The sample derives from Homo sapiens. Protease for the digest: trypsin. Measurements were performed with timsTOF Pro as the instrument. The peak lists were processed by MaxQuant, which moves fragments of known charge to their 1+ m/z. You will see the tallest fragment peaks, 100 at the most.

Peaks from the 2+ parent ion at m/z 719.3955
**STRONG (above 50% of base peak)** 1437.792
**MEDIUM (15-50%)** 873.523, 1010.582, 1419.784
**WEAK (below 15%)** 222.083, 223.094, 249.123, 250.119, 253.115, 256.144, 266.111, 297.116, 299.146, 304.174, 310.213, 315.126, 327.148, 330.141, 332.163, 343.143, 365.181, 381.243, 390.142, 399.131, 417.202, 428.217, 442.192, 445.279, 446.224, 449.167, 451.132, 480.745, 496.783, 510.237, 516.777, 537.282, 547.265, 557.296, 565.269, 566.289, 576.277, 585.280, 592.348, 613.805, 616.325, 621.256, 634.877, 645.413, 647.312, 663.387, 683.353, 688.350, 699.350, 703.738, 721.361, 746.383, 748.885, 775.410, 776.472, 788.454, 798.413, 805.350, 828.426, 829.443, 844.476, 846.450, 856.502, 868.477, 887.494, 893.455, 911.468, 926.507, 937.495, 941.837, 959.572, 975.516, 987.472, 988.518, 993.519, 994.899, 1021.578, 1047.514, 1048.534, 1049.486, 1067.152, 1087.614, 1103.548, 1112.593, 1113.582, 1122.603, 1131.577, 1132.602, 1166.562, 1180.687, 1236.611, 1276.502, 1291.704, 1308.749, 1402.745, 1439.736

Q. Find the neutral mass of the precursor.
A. Subtract 1.00728 from the m/z and multiply the result by 2: 1436.776 Da.

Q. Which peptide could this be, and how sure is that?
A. EQGIHPLAFQGLK
Confidence in the match: 0.99
Could also be: none in contention

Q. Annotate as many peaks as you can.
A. 297.116 = b3-18, 428.217 = b4, 445.279 = y4, 537.282 = a5, 547.265 = b5-18, 565.269 = b5, 592.348 = y5, 663.387 = y6, 775.410 = b7, 776.472 = y7, 846.450 = b8, 856.502 = y8-17, 873.523 = y8, 975.516 = b9-18, 993.519 = b9, 1010.582 = y9, 1180.687 = y11, 1308.749 = y12, 1437.792 = precursor